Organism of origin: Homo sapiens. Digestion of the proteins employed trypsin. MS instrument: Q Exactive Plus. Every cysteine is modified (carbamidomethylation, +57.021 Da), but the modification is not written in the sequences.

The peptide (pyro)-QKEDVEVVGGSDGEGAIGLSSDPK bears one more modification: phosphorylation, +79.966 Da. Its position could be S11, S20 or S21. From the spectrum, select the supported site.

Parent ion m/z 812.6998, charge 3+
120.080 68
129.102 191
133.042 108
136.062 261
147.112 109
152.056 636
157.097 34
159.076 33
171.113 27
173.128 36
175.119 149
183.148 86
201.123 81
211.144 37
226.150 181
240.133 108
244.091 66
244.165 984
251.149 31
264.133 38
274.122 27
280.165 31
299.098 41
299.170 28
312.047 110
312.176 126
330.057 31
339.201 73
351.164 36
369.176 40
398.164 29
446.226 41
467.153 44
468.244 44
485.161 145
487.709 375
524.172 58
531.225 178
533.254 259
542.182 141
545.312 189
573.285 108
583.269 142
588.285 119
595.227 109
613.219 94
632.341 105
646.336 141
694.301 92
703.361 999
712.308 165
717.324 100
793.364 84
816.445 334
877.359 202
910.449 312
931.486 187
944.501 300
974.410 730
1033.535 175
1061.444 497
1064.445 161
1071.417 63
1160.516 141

It is on S11, making the peptide (pyro)-QKEDVEVVGGS(ph)DGEGAIGLSSDPK. A modification at S11 accounts for y7 at 703.361, y8 at 816.445 and y10 at 944.501, whereas one at S20 does not. There is a fit between y7 at 703.361, y8 at 816.445 and y10 at 944.501 and S11, and none between y7 at 703.361, y8 at 816.445 and y10 at 944.501 and S21.

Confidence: 95%
Annotated peaks: 129.102 is y1-H2O, 147.112 is y1, 240.133 is b2, 244.091 is internal-GEG, 244.165 is y2, 299.170 is internal-GAIG, 351.164 is b3-H2O, 369.176 is b3, 446.226 is y4, 533.254 is y5, 583.269 is b5, 646.336 is y6, 694.301 is b6-H2O, 703.361 is y7, 712.308 is b6, 793.364 is b7-H2O, 816.445 is y8, 910.449 is b8, 944.501 is y10